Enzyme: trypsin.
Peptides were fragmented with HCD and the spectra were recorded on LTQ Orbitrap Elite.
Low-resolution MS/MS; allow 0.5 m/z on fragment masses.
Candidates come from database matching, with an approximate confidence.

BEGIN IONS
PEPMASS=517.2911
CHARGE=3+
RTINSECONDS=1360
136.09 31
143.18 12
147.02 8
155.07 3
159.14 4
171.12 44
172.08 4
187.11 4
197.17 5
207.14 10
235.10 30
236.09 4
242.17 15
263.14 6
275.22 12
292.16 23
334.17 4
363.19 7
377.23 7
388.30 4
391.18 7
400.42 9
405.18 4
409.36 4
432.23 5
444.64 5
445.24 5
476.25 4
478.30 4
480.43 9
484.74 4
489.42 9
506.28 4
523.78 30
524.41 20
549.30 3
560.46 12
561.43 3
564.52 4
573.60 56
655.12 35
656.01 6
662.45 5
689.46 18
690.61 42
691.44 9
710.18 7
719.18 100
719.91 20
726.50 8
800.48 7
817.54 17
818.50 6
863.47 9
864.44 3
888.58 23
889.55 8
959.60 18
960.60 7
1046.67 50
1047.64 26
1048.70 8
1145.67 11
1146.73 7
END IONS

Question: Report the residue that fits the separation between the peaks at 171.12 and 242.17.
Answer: A residue mass of 71.04, that of alanine (A), matches the observed gap of 71.05.

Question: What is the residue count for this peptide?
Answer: 15 residues.

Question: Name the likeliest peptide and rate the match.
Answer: LGAYVSAAQEATIKK
Confidence: very high

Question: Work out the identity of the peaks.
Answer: {"136.09": "imm. Y", "143.18": "a2+", "147.02": "y1+", "171.12": "b2+", "242.17": "b3+", "275.22": "y2+", "388.30": "y3+", "400.42": "y7-H2O++", "405.18": "b4+", "409.36": "y7++", "480.43": "y9++", "489.42": "y4+", "523.78": "y10++", "560.46": "y5+", "561.43": "y5+ isotope", "573.60": "y11++", "655.12": "y12++", "662.45": "b7+", "689.46": "y6+", "690.61": "y13++", "719.18": "y14++", "800.48": "y7-NH3+", "817.54": "y7+", "818.50": "y7+ isotope", "888.58": "y8+", "889.55": "y8+ isotope", "959.60": "y9+", "960.60": "y9+ isotope", "1046.67": "y10+", "1047.64": "y10+ isotope", "1145.67": "y11+", "1146.73": "y11+ isotope"}